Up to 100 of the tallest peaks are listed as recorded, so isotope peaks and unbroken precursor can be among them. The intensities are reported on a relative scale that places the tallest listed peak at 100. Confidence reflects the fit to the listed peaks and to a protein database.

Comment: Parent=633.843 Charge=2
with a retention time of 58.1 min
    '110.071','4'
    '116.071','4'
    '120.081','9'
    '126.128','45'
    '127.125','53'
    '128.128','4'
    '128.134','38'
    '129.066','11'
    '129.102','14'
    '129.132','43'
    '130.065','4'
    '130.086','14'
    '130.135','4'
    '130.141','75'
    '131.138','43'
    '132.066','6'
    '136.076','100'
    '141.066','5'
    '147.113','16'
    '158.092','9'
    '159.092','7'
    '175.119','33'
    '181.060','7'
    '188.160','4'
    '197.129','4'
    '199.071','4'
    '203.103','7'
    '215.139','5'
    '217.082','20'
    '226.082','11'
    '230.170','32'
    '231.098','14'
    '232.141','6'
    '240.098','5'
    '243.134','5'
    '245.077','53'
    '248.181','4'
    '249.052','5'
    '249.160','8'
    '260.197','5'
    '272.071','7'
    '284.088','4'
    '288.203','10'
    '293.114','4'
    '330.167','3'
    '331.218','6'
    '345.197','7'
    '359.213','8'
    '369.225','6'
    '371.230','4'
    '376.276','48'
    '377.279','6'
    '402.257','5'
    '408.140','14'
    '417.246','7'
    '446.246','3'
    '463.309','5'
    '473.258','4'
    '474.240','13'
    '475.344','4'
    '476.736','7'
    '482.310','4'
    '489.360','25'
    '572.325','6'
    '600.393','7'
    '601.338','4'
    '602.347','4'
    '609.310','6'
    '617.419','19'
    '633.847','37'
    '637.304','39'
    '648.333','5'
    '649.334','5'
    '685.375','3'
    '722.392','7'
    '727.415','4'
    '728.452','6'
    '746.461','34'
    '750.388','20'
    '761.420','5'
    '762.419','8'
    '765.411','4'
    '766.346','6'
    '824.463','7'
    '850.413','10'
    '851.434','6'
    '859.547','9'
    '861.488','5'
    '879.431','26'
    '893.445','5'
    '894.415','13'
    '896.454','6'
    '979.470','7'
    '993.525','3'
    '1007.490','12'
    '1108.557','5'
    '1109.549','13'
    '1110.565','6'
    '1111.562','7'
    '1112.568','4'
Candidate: DEYIEQLK[TMT6plex] (99%)
PTMs: a TMT 6/10/11-plex tag on K8
Matched intensity: 54%
Bond coverage: 6 of 7
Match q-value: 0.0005
Organism: Homo sapiens
Neutral mass: 1265.671 Da
Stretches of unproven order: D1-E2
Fragment ions: 126.128 -> reporter ion, 127.125 -> reporter ion, 128.128 -> reporter ion, 128.134 -> reporter ion, 129.132 -> reporter ion, 130.135 -> reporter ion, 130.141 -> reporter ion, 131.138 -> reporter ion, 136.076 -> imm(Y), 217.082 -> a2, 230.170 -> intact tag, 245.077 -> b2, 376.276 -> y1, 377.279 -> y1 13C, 408.140 -> b3, 489.360 -> y2, 600.393 -> y3-NH3, 617.419 -> y3, 633.847 -> prec++, 728.452 -> y4-H2O, 746.461 -> y4, 859.547 -> y5

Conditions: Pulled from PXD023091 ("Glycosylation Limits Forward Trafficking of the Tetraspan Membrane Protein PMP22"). The sample under study is from Homo sapiens. The study asks how N-glycosylation and ER quality control factors limit plasma membrane trafficking of PMP22 and its Charcot-Marie-Tooth disease variants. Myc-tagged wild type, glycosylation-deficient N41Q and unstable L16P PMP22 were expressed in HEK293 cells and co-immunoprecipitated with anti-myc beads; interacting proteins were quantified by TMT 6-plex against mock (untagged) controls. Experimental condition: strain: HEK293; material: cell lysate; treatment: anti-myc co-immunoprecipitation (PMP22 bait); extract: anti-myc immunoprecipitate; method: TMT 6-plex, MudPIT LC-MS/MS. Proteins were cut into peptides with trypsin. Fragmentation type: HCD.